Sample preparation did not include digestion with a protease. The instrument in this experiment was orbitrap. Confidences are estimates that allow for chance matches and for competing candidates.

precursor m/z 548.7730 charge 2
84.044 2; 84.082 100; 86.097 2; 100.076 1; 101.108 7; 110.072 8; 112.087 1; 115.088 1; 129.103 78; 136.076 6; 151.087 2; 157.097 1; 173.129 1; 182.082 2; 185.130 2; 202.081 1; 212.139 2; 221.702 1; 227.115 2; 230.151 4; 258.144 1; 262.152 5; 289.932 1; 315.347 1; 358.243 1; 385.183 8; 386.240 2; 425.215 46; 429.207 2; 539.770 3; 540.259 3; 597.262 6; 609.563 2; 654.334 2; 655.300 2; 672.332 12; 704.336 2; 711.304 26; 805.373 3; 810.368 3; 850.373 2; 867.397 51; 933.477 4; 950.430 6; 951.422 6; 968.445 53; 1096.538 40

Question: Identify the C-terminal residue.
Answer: Tyrosine (Y).

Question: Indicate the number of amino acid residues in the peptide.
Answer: Residues: 10.

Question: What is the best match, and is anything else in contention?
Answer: KTGVNGDSRY, firm, 99%

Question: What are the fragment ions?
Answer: [(182.082, "y1"), (425.215, "y3"), (597.262, "y5"), (711.304, "y6"), (810.368, "y7"), (867.397, "y8"), (968.445, "y9"), (230.151, "b2"), (386.240, "b4"), (672.332, "b7"), (850.373, "y8-NH3"), (950.430, "y9-H2O"), (951.422, "y9-NH3"), (212.139, "b2-H2O"), (655.300, "b7-NH3"), (101.108, "a1"), (358.243, "a4"), (539.770, "p-H2O^2+"), (540.259, "p-NH3^2+"), (1096.538, "p"), (129.103, "internal-GV-CO"), (157.097, "internal-GV"), (258.144, "internal-TGV"), (84.082, "imm K-NH3"), (112.087, "imm R-NH3"), (136.076, "imm Y")]

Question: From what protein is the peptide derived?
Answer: Ribosyldihydronicotinamide dehydrogenase [quinone] (NQO2, P16083), residues 158 to 167.

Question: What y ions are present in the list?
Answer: y1, y3, y5, y6, y7, y8 and y9.

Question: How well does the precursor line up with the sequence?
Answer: Expected m/z 548.7727; deviation +0.5 ppm.

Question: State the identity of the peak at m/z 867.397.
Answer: m/z 867.397 is assigned as y8, that is, the last 8 residues (GVNGDSRY), charge 1+.